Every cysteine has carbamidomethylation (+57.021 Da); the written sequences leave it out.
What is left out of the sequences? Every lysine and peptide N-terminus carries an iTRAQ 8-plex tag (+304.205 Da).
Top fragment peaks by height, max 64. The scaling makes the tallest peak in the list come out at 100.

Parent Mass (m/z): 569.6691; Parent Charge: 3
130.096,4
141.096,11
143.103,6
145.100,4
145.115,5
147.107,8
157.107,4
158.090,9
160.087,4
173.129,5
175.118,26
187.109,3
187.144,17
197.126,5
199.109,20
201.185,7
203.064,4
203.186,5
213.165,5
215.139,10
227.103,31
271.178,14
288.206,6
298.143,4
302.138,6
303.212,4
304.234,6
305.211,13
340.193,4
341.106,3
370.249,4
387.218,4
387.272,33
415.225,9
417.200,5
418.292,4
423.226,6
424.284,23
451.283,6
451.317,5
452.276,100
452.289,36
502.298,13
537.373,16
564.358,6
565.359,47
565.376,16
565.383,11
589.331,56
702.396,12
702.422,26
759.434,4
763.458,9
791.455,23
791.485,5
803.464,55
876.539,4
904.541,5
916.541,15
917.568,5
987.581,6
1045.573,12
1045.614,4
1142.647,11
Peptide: FIPEITISDVLR 0.99
Error: -3.9 ppm; Share of listed intensity explained: 72%; Backbone bonds with an ion: 11 of 11; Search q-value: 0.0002; Protein: L-2-hydroxyglutarate dehydrogenase, mitochondrial (L2hgdh, Q91YP0); Precursor neutral mass: 1705.985 Da
Fragment ions: 157.107 -> y1-H2O | 158.090 -> y1-NH3 | 175.118 -> y1 | 187.144 -> int. IT-CO | 197.126 -> int. IT-H2O | 199.109 -> int. PE-CO | 203.064 -> int. SD | 215.139 -> int. IT | 227.103 -> int. PE | 271.178 -> y2-NH3 | 288.206 -> y2 | 305.211 -> tag ion | 370.249 -> y3-NH3 | 387.272 -> y3 | 417.200 -> int. TISD | 424.284 -> a1 | 452.276 -> b1 | 502.298 -> y4 | 537.373 -> a2 | 565.359 -> b2 | 589.331 -> y5 | 702.422 -> y6 | 791.455 -> b4 | 803.464 -> y7 | 904.541 -> b5 | 916.541 -> y8 | 987.581 -> b6-H2O | 1045.573 -> y9 | 1142.647 -> y10

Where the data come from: The sample derives from Mus musculus. Sample details: material: cultured fibroblast cells; time: 24 h treatment; medium: DMEM with 10% fetal bovine serum; mixed in run: normal NIH-3T3 and Ras-transformed NIH-3T3 cells treated with vehicle (DMSO), geldanamycin, PU-H71 or pochoxime A. Enzymatic digestion was performed using trypsin. Recorded on TripleTOF 5600.